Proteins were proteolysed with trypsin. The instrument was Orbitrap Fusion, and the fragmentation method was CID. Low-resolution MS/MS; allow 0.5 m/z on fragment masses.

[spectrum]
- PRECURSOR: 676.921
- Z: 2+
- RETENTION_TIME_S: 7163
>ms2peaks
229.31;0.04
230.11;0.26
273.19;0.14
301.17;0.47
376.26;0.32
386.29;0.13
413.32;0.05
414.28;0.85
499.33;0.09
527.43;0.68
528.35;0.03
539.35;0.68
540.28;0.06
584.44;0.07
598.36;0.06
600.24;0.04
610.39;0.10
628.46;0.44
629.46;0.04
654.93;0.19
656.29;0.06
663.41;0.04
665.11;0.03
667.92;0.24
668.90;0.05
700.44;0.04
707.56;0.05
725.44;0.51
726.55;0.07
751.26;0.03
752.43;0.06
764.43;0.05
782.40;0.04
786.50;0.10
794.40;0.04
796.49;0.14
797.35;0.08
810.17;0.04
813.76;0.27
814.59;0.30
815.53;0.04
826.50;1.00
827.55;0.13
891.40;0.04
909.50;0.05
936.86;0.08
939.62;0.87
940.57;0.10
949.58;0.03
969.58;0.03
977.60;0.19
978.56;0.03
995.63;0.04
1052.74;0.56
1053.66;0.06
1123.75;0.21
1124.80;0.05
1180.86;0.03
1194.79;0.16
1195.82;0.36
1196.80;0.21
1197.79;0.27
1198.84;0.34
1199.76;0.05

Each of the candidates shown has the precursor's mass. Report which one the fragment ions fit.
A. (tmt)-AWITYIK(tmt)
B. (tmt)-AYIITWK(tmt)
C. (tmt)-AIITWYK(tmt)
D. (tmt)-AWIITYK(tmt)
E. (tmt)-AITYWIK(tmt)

Candidate C: (tmt)-AIITWYK(tmt).

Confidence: confident
Fragment annotation: 826.50 y4; 939.62 y5; 414.28 b2; 527.43 b3; 539.35 y2; 1052.74 y6; 725.44 y3; 301.17 b1; 628.46 b4; 376.26 y1; 814.59 b5; 667.92 p-H2O 2+; 977.60 b6; 796.49 b5-H2O; 273.19 a1; 386.29 a2; 827.55 y4 isotope; 610.39 b4-H2O; 786.50 a5; 940.57 y5 isotope; 499.33 a3; 797.35 b5-H2O isotope; 726.55 y3 isotope; 1053.66 y6 isotope; 540.28 y2 isotope; 815.53 b5 isotope; 629.46 b4 isotope; 949.58 a6; 978.56 b6 isotope; 528.35 b3 isotope